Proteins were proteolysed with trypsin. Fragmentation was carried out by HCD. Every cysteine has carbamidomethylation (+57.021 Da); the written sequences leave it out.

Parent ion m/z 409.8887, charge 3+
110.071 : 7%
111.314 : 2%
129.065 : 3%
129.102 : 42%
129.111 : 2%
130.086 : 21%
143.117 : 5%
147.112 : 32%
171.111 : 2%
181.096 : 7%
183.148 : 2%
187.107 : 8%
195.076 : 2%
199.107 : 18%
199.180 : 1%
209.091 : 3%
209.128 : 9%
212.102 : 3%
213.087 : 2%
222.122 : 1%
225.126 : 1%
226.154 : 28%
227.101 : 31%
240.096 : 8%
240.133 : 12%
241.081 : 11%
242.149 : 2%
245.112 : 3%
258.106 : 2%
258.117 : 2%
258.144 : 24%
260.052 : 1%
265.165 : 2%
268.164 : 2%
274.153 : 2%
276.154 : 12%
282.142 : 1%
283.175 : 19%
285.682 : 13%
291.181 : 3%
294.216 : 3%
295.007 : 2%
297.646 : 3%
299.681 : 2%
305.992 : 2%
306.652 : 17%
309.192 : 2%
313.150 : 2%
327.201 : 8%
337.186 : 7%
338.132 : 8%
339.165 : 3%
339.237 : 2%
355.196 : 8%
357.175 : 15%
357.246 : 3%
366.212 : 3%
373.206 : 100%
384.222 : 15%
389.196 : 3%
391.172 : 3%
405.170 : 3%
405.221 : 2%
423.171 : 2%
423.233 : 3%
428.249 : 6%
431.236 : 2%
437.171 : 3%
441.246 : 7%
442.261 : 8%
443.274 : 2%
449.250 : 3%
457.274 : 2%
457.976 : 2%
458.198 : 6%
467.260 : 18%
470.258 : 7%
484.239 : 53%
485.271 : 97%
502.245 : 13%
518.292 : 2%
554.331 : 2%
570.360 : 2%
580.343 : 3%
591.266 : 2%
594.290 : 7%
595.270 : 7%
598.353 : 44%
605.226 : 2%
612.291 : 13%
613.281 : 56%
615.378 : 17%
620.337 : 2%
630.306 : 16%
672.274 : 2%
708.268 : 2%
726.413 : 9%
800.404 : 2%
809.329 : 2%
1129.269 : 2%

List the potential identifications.
KPTTGLQEPEK, 99%

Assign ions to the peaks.
| m/z | ion |
|---|---|
| 129.102 | y1-H2O |
| 130.086 | y1-NH3 |
| 143.117 | internal-GL-CO |
| 147.112 | y1 |
| 171.111 | internal-GL |
| 181.096 | internal-PT-H2O |
| 187.107 | y3++ |
| 199.107 | internal-PT |
| 209.091 | internal-EP-H2O |
| 209.128 | b2-NH3 |
| 226.154 | b2 |
| 227.101 | internal-EP |
| 240.096 | internal-QE-H2O |
| 242.149 | internal-LQ |
| 258.106 | internal-QE |
| 258.144 | y2-H2O |
| 276.154 | y2 |
| 299.681 | b6++ |
| 306.652 | y5-H2O++ |
| 309.192 | b3-H2O |
| 327.201 | b3 |
| 355.196 | y3-H2O |
| 357.175 | internal-PTTG |
| 373.206 | y3 |
| 428.249 | b4 |
| 457.274 | a5 |
| 467.260 | b5-H2O |
| 470.258 | internal-PTTGL |
| 484.239 | y4-H2O |
| 485.271 | b5 |
| 502.245 | y4 |
| 570.360 | a6 |
| 580.343 | b6-H2O |
| 598.353 | b6 |
| 612.291 | y5-H2O |
| 613.281 | y5-NH3 |
| 630.306 | y5 |
| 726.413 | b7 |
| 800.404 | y7 |

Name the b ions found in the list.
b2, b3, b4, b5, b6 and b7.

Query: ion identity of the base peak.
You are looking at y3 at m/z 373.206, which corresponds to the last 3 residues (PEK), charge 1+.